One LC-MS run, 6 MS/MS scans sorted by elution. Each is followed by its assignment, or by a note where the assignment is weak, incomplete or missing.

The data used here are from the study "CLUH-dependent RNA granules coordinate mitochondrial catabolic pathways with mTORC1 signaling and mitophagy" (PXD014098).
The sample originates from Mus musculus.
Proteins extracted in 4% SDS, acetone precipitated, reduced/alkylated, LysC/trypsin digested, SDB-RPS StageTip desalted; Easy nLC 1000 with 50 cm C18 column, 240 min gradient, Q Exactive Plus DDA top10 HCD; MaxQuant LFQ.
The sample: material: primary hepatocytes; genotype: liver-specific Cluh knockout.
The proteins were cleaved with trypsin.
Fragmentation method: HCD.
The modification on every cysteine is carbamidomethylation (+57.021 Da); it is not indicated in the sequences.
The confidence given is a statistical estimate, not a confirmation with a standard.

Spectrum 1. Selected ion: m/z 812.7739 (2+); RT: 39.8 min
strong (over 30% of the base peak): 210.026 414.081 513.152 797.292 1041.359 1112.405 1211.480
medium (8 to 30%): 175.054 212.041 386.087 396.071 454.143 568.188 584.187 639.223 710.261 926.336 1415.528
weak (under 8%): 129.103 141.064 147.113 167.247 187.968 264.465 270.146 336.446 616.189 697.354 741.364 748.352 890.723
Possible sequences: no confident match

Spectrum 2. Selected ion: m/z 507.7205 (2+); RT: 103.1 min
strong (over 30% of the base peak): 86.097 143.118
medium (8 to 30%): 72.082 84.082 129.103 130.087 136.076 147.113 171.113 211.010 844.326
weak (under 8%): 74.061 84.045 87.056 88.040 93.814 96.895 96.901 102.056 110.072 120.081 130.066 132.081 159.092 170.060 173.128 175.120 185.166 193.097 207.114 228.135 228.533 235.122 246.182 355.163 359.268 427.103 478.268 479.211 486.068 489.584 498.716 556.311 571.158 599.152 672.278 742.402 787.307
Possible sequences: none found

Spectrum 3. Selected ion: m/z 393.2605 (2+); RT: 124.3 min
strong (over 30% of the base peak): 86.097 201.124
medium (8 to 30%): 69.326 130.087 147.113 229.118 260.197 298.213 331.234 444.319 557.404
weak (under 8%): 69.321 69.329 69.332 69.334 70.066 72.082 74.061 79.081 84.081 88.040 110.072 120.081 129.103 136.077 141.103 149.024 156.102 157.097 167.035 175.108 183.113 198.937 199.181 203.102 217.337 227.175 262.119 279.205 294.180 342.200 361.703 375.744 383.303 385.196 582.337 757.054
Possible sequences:
- DIILALK	75%
Labelled peaks: 84.081 is Imm-K-NH3, 86.097 is Imm-L/I, 88.040 is a1, 129.103 is y1-H2O, 130.087 is y1-NH3, 147.113 is y1, 199.181 is int(II-CO), 201.124 is a2, 227.175 is int(II), 229.118 is b2, 260.197 is y2, 279.205 is y5++, 298.213 is int(ILA), 331.234 is y3, 342.200 is b3, 444.319 is y4, 557.404 is y5

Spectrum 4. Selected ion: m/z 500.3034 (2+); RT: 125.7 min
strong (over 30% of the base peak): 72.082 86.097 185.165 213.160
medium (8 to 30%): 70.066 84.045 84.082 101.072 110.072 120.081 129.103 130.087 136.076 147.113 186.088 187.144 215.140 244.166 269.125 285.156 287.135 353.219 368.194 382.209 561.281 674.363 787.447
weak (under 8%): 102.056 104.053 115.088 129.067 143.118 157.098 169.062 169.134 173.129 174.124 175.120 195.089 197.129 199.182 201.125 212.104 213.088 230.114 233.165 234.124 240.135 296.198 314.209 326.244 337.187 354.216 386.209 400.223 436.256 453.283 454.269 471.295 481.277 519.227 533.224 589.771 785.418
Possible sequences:
- IVILGGNWK	60%
Labelled peaks: 72.082 is Imm-V, 84.082 is Imm-K-NH3, 86.097 is Imm-L/I, 129.103 is y1-H2O, 130.087 is y1-NH3, 147.113 is y1, 185.165 is a2, 213.160 is b2, 326.244 is b3, 561.281 is y5, 674.363 is y6, 787.447 is y7

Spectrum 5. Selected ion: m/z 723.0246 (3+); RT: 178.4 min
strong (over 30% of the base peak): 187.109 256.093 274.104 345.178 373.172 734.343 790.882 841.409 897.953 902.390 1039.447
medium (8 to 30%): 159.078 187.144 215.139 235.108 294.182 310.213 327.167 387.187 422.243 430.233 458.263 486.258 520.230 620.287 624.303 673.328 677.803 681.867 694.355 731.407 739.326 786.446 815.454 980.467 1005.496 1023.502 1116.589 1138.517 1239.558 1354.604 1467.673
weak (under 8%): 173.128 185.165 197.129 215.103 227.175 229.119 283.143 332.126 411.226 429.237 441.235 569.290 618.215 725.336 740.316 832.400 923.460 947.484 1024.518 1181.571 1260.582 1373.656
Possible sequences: no peptide assigned

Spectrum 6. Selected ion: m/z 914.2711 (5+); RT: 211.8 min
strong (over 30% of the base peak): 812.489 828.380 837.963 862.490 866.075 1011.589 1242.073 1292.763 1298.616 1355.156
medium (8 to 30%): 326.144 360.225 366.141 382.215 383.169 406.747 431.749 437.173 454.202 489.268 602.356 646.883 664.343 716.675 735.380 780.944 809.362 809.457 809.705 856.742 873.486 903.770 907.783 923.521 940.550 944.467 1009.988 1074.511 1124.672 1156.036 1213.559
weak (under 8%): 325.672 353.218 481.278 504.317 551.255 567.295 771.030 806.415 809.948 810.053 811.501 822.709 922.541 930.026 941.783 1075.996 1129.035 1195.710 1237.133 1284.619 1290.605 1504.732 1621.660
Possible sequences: no peptide assigned